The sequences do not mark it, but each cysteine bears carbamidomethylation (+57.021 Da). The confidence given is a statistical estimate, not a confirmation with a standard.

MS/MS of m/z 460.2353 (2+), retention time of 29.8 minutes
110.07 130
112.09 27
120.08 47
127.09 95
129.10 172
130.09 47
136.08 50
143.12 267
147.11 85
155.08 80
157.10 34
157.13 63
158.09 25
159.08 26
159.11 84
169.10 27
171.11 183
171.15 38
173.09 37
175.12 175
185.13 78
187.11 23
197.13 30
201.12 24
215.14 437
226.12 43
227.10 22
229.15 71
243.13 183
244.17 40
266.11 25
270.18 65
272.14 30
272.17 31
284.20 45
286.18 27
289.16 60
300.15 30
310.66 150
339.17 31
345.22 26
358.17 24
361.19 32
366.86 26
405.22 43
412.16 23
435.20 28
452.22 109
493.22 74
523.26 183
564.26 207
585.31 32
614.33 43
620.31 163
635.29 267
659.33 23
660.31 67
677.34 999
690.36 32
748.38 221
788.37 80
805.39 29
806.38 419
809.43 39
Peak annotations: [(175.12, "y1 +R"), (289.16, "y2 +N"), (452.22, "y3 +Y"), (523.26, "y4 +A"), (620.31, "y5 +P"), (310.66, "y5^2"), (677.34, "y6 +G"), (339.17, "y6^2"), (806.38, "y7 +E"), (243.13, "b2 +IE"), (300.15, "b3 +G"), (158.09, "y1-NH3"), (272.14, "y2-NH3"), (435.20, "y3-NH3"), (660.31, "y6-NH3"), (788.37, "y7-H2O"), (215.14, "a2"), (127.09, "internal GP-CO"), (155.08, "internal GP"), (169.10, "internal PA"), (226.12, "internal GPA"), (112.09, "R-NH3 immonium"), (136.08, "Y immonium")]
Sequence: IEGPAYNR [very high, 99%]
Molecular formula: C40H62N12O13
Bonds covered: 7 of 7
Precursor neutral mass: 918.456 Da
Specificity: one end was not made by the enzyme

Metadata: organism=Bos taurus. Conditions of this sample: material: rod outer segment membranes. Proteins were digested with trypsin. Mass spectrometer: Orbitrap Exploris 480. Fragmentation method: HCD.